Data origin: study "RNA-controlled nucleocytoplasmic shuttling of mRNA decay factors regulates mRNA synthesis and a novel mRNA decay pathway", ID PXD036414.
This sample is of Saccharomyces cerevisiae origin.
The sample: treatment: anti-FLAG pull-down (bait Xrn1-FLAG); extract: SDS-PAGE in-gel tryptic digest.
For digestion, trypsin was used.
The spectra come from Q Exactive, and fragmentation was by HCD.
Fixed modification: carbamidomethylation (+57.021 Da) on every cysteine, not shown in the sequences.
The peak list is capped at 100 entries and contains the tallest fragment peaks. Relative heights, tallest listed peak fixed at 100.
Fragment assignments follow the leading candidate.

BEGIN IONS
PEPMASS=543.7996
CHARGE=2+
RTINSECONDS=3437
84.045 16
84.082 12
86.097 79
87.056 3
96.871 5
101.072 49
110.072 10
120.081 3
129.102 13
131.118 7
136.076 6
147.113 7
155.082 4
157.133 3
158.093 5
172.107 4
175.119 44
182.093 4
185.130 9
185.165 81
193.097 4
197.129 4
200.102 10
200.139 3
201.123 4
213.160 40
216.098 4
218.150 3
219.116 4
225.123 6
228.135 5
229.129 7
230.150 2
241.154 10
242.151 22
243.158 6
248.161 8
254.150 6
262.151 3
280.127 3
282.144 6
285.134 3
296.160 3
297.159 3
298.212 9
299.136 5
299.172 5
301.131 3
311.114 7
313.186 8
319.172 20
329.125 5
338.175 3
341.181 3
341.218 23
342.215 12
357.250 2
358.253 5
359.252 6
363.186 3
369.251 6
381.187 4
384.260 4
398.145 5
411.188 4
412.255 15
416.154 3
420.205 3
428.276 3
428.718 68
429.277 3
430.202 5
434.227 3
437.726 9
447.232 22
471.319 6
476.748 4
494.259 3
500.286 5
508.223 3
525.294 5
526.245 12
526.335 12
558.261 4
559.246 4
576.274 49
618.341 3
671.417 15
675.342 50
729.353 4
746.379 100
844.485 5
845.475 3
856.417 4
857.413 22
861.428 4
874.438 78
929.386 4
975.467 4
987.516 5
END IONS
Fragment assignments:
| m/z | ion |
|---|---|
| 175.119 | y1 +R |
| 262.151 | y2 +S |
| 319.172 | y3 +G |
| 447.232 | y4 +Q |
| 576.274 | y5 +E |
| 675.342 | y6 +V |
| 338.175 | y6^2 |
| 746.379 | y7 +A |
| 874.438 | y8 +Q |
| 437.726 | y8^2 |
| 987.516 | y9 +L |
| 494.259 | y9^2 |
| 213.160 | b2 +VL |
| 341.218 | b3 +Q |
| 412.255 | b4 +A |
| 158.093 | y1-NH3 |
| 430.202 | y4-NH3 |
| 558.261 | y5-H2O |
| 559.246 | y5-NH3 |
| 280.127 | y5-NH3^2 |
| 729.353 | y7-NH3 |
| 857.413 | y8-NH3 |
| 428.718 | y8-H2O^2 |
| 185.165 | a2 |
| 384.260 | a4 |
| 172.107 | internal-QA-CO |
| 200.102 | internal-QA |
| 242.151 | internal-LQ |
| 299.172 | internal-QAV |
| 313.186 | internal-LQA |
| 84.045 | immonium E-H2O |
| 86.097 | immonium L/I |
| 101.072 | immonium Q |
Rank 1: VLQAVEQGSR
ID confidence: 99%
Other candidates: n/a
Modifications: none
Monoisotopic mass: 1085.5829 Da
Explained intensity: 70%
Cleavages seen: 9 of 9
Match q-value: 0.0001
Taxon: Saccharomyces cerevisiae
Order not fixed by the main ion series: none